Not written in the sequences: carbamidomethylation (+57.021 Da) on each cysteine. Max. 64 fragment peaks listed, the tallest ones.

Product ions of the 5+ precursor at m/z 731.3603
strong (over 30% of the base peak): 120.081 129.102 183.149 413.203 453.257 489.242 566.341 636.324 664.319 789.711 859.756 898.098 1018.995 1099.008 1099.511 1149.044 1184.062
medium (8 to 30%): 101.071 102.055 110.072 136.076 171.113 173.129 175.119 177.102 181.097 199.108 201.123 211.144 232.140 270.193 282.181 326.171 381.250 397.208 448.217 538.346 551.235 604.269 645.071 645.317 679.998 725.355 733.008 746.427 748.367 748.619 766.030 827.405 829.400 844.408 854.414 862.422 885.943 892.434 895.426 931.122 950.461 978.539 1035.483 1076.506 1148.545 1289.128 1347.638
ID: RLS[Phospho]NLPTVDPIAVCHELYNTIRDYKDEQGR 0.99
Modified residues: phosphorylation on S3
Formula: C154H247N46O53PS
Theoretical neutral mass: 3651.7505 Da
Mass error: +4.0 ppm
Species: Homo sapiens
Stretches of unproven order: R1-L2, S3-N4, P6-T7, Y18-D23, Y24-K25, E27-Q28
Identified fragments: 101.07 -> imm. Q; 102.06 -> imm. E; 110.07 -> imm. H; 136.08 -> imm. Y; 171.11 -> int(AV); 173.13 -> int(TV-CO); 175.12 -> y1; 181.10 -> int(PT-H2O); 183.15 -> int(LP-CO); 199.11 -> int(PT); 201.12 -> int(TV); 211.14 -> int(LP); 232.14 -> y2; 270.19 -> b2; 282.18 -> int(PIA); 326.17 -> int(DPI); 381.25 -> int(PIAV); 397.21 -> int(DPIA); 413.20 -> int(PTVD); 448.22 -> y7++; 453.26 -> b4-H3PO4; 489.24 -> y4; 551.24 -> b4; 566.34 -> b5-H3PO4; 604.27 -> y5; 636.32 -> a5; 664.32 -> b5; 733.01 -> y17+++; 766.03 -> y18+++; 789.71 -> y19+++; 827.41 -> y20+++; 829.40 -> y13++; 844.41 -> b7-H2O; 859.76 -> y21+++; 862.42 -> b7; 885.94 -> y14++; 895.43 -> y7; 898.10 -> y22+++; 931.12 -> y23+++; 950.46 -> y15++; 978.54 -> b9-H3PO4; 1019.00 -> y16++; 1076.51 -> b9; 1099.01 -> y17++; 1099.51 -> y17++ iso1; 1148.55 -> y18++; 1149.04 -> y18++ iso1; 1184.06 -> y19++; 1289.13 -> y21++

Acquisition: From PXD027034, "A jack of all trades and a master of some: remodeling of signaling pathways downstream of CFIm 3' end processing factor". Organism(s): Homo sapiens. The sample: material: cultured cells (cell line). For these measurements the instrument was Q Exactive HF.